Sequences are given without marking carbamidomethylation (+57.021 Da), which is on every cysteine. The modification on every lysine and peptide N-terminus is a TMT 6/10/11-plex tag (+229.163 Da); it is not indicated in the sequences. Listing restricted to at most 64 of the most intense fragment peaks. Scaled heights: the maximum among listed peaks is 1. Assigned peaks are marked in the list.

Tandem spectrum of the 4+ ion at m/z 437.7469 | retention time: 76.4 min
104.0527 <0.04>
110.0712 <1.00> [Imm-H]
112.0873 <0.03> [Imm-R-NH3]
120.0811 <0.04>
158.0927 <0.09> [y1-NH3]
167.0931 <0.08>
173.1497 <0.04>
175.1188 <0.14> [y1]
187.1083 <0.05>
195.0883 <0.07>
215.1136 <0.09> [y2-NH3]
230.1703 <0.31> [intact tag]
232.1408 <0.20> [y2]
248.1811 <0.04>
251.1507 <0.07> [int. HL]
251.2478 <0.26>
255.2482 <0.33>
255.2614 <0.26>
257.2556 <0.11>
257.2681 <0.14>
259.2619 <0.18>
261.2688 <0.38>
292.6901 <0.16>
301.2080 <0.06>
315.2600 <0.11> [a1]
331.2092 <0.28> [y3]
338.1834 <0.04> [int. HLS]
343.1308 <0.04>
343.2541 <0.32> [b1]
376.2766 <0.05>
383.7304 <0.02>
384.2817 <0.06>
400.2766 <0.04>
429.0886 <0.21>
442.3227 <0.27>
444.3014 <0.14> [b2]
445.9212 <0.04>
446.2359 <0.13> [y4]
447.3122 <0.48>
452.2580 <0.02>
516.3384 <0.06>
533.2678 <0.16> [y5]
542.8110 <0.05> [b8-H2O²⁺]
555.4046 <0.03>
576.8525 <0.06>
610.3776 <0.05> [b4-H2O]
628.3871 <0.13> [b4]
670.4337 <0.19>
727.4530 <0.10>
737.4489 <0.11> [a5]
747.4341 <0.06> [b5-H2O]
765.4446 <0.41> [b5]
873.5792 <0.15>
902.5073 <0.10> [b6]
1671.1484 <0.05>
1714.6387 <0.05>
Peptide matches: {"LTPSHHLSLSDVGR": "99%"}
Mods: only the fixed ones; Molecular formula: C73[13C]4H127N22[15N]O23; Monoisotopic mass: 1746.9580 Da; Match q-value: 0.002; Precursor neutral mass: 1746.958 Da; Termini: one end was not made by the enzyme

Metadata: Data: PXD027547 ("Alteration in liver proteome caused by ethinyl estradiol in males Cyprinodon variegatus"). The sample was taken from Cyprinodon variegatus. Experimental condition: run type: fraction series; material: liver; sex: male; TMT mix: 5 ethinyl estradiol 100 ng/L pools and 5 solvent control (DMSO) pools; time: 7 days exposure. Digestion of the proteins employed trypsin. For these measurements the instrument was LTQ Orbitrap Elite.